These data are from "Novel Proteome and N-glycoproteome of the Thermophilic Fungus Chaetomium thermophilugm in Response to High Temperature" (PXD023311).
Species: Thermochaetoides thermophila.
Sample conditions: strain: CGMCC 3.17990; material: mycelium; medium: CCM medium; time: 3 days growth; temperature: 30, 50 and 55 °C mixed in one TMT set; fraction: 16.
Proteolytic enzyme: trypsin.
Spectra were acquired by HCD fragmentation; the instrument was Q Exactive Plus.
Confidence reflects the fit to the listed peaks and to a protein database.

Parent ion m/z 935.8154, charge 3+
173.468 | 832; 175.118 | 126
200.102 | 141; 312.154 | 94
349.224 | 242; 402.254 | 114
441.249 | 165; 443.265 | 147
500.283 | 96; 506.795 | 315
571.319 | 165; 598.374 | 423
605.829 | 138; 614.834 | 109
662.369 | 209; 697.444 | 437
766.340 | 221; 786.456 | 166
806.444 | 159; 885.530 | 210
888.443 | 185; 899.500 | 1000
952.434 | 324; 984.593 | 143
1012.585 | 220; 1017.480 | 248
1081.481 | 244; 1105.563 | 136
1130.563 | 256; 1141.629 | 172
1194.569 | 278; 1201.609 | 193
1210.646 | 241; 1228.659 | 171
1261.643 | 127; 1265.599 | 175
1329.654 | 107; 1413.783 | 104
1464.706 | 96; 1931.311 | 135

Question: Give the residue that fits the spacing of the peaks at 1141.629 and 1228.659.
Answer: The gap is 87.030, which matches serine (S), residue mass 87.032.

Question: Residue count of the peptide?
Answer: Residue count: 24.

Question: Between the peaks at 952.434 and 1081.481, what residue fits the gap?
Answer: The interval measures 129.047 and matches glutamate (E), residue mass 129.043.

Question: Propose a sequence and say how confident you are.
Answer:
* (tmt)-TAPVVSDIESLAQALESVSDM(ox)LER: 99%

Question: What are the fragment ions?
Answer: 175.118 y1 | 200.102 AQ internal | 402.254 b2 | 500.283 y4-CH4SO | 598.374 b4 | 697.444 b5 | 766.340 y6 | 888.443 y8-CH4SO | 899.500 b7 | 952.434 y8 | 984.593 a8 | 1012.585 b8 | 1017.480 y9-CH4SO | 1081.481 y9 | 1130.563 y10-CH4SO | 1141.629 b9 | 1194.569 y10 | 1201.609 y11-CH4SO | 1210.646 b10-H2O | 1228.659 b10 | 1265.599 y11 | 1329.654 y12-CH4SO | 1464.706 y13

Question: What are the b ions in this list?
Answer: b2, b4, b5, b7, b8, b9 and b10.

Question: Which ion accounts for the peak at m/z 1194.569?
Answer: The signal at m/z 1194.569 is annotated y10: the last 10 residues (LESVSDMLER), charge 1+.

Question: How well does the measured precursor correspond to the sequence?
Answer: m/z calculated: 935.8178. Resulting error: -2.6 ppm.

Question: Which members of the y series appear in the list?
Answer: y1, y6, y8, y9, y10, y11 and y13.